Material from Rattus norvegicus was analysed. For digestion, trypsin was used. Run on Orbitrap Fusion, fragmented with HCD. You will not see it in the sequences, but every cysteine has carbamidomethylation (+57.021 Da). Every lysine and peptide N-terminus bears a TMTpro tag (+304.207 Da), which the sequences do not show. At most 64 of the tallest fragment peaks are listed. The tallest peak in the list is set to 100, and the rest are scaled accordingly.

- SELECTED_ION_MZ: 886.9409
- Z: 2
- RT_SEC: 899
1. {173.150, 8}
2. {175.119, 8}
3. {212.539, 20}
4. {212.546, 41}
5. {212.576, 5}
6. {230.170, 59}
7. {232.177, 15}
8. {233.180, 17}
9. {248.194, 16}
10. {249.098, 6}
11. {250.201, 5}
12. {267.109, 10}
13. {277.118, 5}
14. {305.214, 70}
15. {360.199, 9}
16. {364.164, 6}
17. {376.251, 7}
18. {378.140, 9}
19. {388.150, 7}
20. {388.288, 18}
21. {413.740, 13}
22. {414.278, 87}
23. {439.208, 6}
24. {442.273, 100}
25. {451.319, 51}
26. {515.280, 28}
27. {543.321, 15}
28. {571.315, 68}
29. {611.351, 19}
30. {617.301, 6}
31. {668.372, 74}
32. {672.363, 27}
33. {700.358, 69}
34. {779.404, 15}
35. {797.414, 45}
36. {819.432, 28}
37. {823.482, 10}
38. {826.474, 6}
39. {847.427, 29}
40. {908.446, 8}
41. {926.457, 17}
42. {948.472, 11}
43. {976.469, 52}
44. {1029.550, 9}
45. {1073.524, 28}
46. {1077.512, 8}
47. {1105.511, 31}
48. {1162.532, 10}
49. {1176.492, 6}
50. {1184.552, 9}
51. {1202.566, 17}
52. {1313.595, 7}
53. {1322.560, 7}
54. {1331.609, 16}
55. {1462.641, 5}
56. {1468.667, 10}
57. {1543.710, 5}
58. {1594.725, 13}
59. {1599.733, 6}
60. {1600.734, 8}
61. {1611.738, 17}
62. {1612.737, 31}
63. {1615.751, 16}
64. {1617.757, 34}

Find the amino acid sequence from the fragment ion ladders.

Precursor (2+) at m/z 886.9409: neutral mass 1771.867 Da.

y series read C-terminus first; origin at water plus a proton (19.018):
y1 451.319: +432.301 = K(+304.21)
y2 611.351: +160.032 = C(+57.02)
y3 668.372: +57.021 = G
y4 797.414: +129.042 = E
y5 926.457: +129.043 = E
y6 1073.524: +147.067 = F
y7 1202.566: +129.042 = E
y8 1331.609: +129.043 = E
Gap between the last y ion and the whole peptide (MH+): 441.27 = H with the terminal +304.21

b series, read from the N-terminus, beginning at a proton (1.007):
b1 442.273: +441.266 = H with the terminal +304.21
b2 571.315: +129.042 = E
b3 700.358: +129.043 = E
b4 847.427: +147.069 = F
b5 976.469: +129.042 = E
b6 1105.511: +129.042 = E
b7 1162.532: +57.021 = G
b8 1322.560: +160.028 = C(+57.02)
The gap from the last b ion to the whole peptide (MH+, less water) is 432.30, which corresponds to K(+304.21)

Match: HEEFEEGCK, calculated mass 1771.870 Da.

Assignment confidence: 99%
Assigned peaks: 277.118 is EF internal; 305.214 is cleaved tag; 414.278 is a1; 442.273 is b1; 451.319 is y1; 543.321 is a2; 571.315 is b2; 611.351 is y2; 668.372 is y3; 672.363 is a3; 700.358 is b3; 779.404 is y4-H2O; 797.414 is y4; 819.432 is a4; 847.427 is b4; 908.446 is y5-H2O; 926.457 is y5; 948.472 is a5; 976.469 is b5; 1073.524 is y6; 1077.512 is a6; 1105.511 is b6; 1162.532 is b7; 1184.552 is y7-H2O; 1202.566 is y7; 1313.595 is y8-H2O; 1322.560 is b8; 1331.609 is y8